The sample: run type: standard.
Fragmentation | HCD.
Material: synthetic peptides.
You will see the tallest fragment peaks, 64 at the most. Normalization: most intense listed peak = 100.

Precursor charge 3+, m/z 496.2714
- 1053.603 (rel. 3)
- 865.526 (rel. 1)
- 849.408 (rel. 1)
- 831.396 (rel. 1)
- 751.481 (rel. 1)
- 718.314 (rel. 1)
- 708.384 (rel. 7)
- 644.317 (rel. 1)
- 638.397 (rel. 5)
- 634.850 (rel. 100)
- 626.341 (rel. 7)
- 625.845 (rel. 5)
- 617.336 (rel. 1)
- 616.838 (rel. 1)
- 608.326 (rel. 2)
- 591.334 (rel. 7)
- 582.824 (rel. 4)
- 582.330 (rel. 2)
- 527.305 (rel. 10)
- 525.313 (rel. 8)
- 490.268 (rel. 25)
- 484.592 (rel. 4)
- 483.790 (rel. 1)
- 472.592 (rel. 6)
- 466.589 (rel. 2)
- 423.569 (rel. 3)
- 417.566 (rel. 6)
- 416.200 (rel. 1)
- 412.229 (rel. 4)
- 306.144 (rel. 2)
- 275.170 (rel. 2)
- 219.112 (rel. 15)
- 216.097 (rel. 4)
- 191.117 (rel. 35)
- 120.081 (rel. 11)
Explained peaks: 275.170 y2 | 412.229 y3 | 525.313 y4 | 638.397 y5 | 751.481 y6 | 865.526 y7 | 483.790 y8^2 | 1053.603 y9 | 527.305 y9^2 | 591.334 y10^2 | 634.850 y11^2 | 423.569 y11^3 | 708.384 y12^2 | 472.592 y12^3 | 219.112 b2 | 306.144 b3 | 849.408 b8 | 582.330 y10-H2O^2 | 582.824 y10-NH3^2 | 625.845 y11-H2O^2 | 626.341 y11-NH3^2 | 718.314 b7-H2O | 831.396 b8-H2O | 191.117 a2 | 490.268 prec-H2O^3 | 216.097 internal-SQ | 120.081 immonium F
Candidate peptides:
1. AFSQSTNLIIHQK (99%)
PTMs: none
Chemical formula: C66H107N19O20
Bond coverage: 11 of 12
Order not fixed by the main ion series: Q12-K13